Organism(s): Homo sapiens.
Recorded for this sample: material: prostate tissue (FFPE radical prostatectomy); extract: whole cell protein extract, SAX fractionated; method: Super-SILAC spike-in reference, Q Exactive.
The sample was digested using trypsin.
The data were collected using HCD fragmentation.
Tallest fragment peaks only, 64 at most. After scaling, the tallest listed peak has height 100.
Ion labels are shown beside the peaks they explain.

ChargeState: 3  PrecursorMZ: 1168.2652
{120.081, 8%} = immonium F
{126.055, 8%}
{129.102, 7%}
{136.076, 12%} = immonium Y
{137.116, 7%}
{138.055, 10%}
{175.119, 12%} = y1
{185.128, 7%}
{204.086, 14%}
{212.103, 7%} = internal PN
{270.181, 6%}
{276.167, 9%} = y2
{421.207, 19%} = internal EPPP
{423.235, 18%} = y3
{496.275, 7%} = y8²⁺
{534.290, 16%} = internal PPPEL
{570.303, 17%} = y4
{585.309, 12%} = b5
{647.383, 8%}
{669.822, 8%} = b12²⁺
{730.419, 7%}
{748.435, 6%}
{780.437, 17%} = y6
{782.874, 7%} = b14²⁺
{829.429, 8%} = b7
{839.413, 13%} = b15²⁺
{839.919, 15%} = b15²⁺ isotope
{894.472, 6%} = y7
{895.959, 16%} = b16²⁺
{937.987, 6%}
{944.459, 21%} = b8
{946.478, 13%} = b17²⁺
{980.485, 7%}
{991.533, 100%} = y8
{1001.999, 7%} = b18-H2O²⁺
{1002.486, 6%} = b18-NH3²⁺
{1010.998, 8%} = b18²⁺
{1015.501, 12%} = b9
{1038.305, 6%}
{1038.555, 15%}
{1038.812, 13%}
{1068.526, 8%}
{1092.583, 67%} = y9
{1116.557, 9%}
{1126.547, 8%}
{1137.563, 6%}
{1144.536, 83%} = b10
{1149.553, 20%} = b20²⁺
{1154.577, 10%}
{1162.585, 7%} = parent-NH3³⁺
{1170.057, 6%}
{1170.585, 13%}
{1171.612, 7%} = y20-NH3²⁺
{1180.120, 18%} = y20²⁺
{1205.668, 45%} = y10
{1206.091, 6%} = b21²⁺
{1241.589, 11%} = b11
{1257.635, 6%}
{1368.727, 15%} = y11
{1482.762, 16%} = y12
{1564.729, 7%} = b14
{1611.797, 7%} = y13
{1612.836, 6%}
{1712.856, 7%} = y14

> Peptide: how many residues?
30 residues.

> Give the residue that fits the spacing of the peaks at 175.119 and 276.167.
The difference is 101.048, which corresponds to threonine (T), residue mass 101.048.

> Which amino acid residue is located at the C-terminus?
R (arginine).

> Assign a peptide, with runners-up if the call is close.
VNSQRPFN[Deamidated]AEPPPELLTENYITPNPIFFTR [confident, 98%]

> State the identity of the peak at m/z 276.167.
Peak m/z 276.167 -> y2: the last 2 residues (TR), charge 1+.